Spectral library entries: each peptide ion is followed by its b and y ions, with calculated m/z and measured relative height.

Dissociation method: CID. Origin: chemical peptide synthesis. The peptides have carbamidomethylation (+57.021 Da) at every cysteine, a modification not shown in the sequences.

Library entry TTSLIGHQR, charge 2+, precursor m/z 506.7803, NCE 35
MZ 175.119 i 62 annotation y1
MZ 203.103 i 70 annotation b2
MZ 249.133 i 7 annotation y4²⁺
MZ 290.135 i 33 annotation b3
MZ 303.178 i 123 annotation y2
MZ 305.675 i 64 annotation y5²⁺
MZ 362.217 i 49 annotation y6²⁺
MZ 403.219 i 86 annotation b4
MZ 405.733 i 481 annotation y7²⁺
MZ 440.236 i 150 annotation y3
MZ 456.257 i 100 annotation y8²⁺
MZ 497.258 i 999 annotation y4
MZ 516.303 i 23 annotation b5
MZ 573.324 i 8 annotation b6
MZ 610.342 i 451 annotation y5
MZ 710.383 i 67 annotation b7
MZ 723.426 i 108 annotation y6
MZ 810.458 i 253 annotation y7
MZ 838.442 i 32 annotation b8
MZ 911.506 i 4 annotation y8

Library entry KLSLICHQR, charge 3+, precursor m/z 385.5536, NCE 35
MZ 152.092 i 1 annotation y2²⁺
MZ 175.119 i 25 annotation y1
MZ 220.622 i 43 annotation y3²⁺
MZ 221.655 i 5 annotation b4²⁺
MZ 242.186 i 15 annotation b2
MZ 278.197 i 10 annotation b5²⁺
MZ 300.637 i 83 annotation y4²⁺
MZ 303.178 i 116 annotation y2
MZ 329.218 i 2 annotation b3
MZ 357.179 i 63 annotation y5²⁺
MZ 358.212 i 22 annotation b6²⁺
MZ 413.721 i 46 annotation y6²⁺
MZ 426.742 i 30 annotation b7²⁺
MZ 440.236 i 151 annotation y3
MZ 442.302 i 68 annotation b4
MZ 457.237 i 639 annotation y7²⁺
MZ 490.771 i 26 annotation b8²⁺
MZ 513.779 i 999 annotation y8²⁺
MZ 555.386 i 56 annotation b5
MZ 600.267 i 112 annotation y4
MZ 713.351 i 32 annotation y5
MZ 715.417 i 20 annotation b6
MZ 826.435 i 6 annotation y6
MZ 852.476 i 6 annotation b7
MZ 913.467 i 1 annotation y7

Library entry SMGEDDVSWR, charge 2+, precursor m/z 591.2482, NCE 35
MZ 175.119 i 24 annotation y1
MZ 219.080 i 133 annotation b2
MZ 276.101 i 26 annotation b3
MZ 361.198 i 95 annotation y2
MZ 389.180 i 17 annotation y6²⁺
MZ 405.144 i 76 annotation b4
MZ 448.230 i 358 annotation y3
MZ 482.212 i 106 annotation y8²⁺
MZ 520.171 i 108 annotation b5
MZ 547.299 i 225 annotation y4
MZ 547.732 i 225 annotation y9²⁺
MZ 635.198 i 44 annotation b6
MZ 662.326 i 125 annotation y5
MZ 734.266 i 122 annotation b7
MZ 777.353 i 373 annotation y6
MZ 821.298 i 101 annotation b8
MZ 906.395 i 82 annotation y7
MZ 963.417 i 999 annotation y8
MZ 1007.378 i 33 annotation b9
MZ 1094.457 i 1 annotation y9

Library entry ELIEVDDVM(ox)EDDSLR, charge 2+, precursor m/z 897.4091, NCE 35
MZ 243.134 i 1 annotation b2
MZ 288.203 i 12 annotation y2
MZ 356.218 i 37 annotation b3
MZ 375.235 i 64 annotation y3
MZ 441.187 i 25 annotation y7²⁺
MZ 485.261 i 90 annotation b4
MZ 490.262 i 81 annotation y4
MZ 490.721 i 81 annotation y8²⁺
MZ 548.235 i 8 annotation y9²⁺
MZ 584.329 i 106 annotation b5
MZ 605.289 i 138 annotation y5
MZ 655.282 i 42 annotation y11²⁺
MZ 699.356 i 58 annotation b6
MZ 719.804 i 97 annotation y12²⁺
MZ 734.332 i 243 annotation y6
MZ 776.346 i 272 annotation y13²⁺
MZ 814.383 i 85 annotation b7
MZ 832.888 i 10 annotation y14²⁺
MZ 881.367 i 605 annotation y7
MZ 913.451 i 60 annotation b8
MZ 980.435 i 171 annotation y8
MZ 1060.487 i 54 annotation b9
MZ 1095.462 i 332 annotation y9
MZ 1189.529 i 40 annotation b10
MZ 1210.489 i 999 annotation y10
MZ 1304.556 i 33 annotation b11
MZ 1309.558 i 380 annotation y11
MZ 1419.583 i 35 annotation b12
MZ 1438.600 i 268 annotation y12
MZ 1506.615 i 14 annotation b13
MZ 1551.684 i 23 annotation y13
MZ 1619.699 i 22 annotation b14
MZ 1664.768 i 1 annotation y14